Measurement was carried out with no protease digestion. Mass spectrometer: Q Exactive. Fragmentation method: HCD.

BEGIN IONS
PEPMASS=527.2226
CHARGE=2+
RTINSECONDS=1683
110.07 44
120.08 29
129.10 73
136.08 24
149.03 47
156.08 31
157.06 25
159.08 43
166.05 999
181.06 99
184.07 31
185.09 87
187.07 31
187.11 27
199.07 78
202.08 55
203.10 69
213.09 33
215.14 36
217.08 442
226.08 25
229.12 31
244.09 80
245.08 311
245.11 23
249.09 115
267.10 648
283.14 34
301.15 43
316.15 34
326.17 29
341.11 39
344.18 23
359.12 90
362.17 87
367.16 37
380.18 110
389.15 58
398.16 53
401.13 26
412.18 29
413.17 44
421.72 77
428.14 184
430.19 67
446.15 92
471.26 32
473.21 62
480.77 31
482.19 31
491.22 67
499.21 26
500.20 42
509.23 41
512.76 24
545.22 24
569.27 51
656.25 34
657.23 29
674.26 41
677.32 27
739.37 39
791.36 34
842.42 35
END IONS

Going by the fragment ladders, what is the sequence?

In neutral form, the 2+ precursor at m/z 527.2226 has a mass of 1052.431 Da.

y series, C-terminal end first, starting from the mass of water plus a proton (19.018):
y1 166.05: +147.03 = M(+15.99)
y2 267.10: +101.05 = T
y3 380.18: +113.08 = L/I
Delta mass, final y ion to intact peptide (MH+): 673.26 = a gap (residues unknown)

b series (read from the N-terminus; start 1.007, a proton):
b2 245.08: +244.07 = a mass that would fit D + E, or M(+15.99) + P
b3 359.12: +114.04 = N
b4 446.15: +87.03 = S
b5 545.22: +99.07 = V
b6 674.26: +129.04 = E
The whole peptide (MH+ - H2O) lies 361.17 above the last b ion, matching a gap (residues unknown)

Sequence with mass gaps: <gap 244.07>NSVELTM(ox). L is written for L/I.

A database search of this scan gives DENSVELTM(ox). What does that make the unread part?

- DE: calculated 244.070, observed 244.07
Calculated mass 1052.433 Da; observed 1052.431 Da.

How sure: 99%
Marked peaks: 166.05 = y1, 184.07 = int. NS-H2O, 187.11 = int. SV, 202.08 = int. NS, 203.10 = y2-CH4SO, 215.14 = int. LT, 217.08 = a2, 226.08 = int. EN-H2O, 229.12 = int. VE, 244.09 = int. EN, 245.08 = b2, 249.09 = y2-H2O, 267.10 = y2, 283.14 = int. NSV-H2O, 301.15 = int. NSV, 316.15 = int. SVE, 326.17 = int. ELT-H2O, 341.11 = b3-H2O, 344.18 = int. ELT, 359.12 = b3, 362.17 = y3-H2O, 380.18 = y3, 428.14 = b4-H2O, 430.19 = int. ENSV, 446.15 = b4, 491.22 = y4-H2O, 545.22 = b5, 656.25 = b6-H2O, 657.23 = b6-NH3, 674.26 = b6, 677.32 = y6-H2O, 791.36 = y7-H2O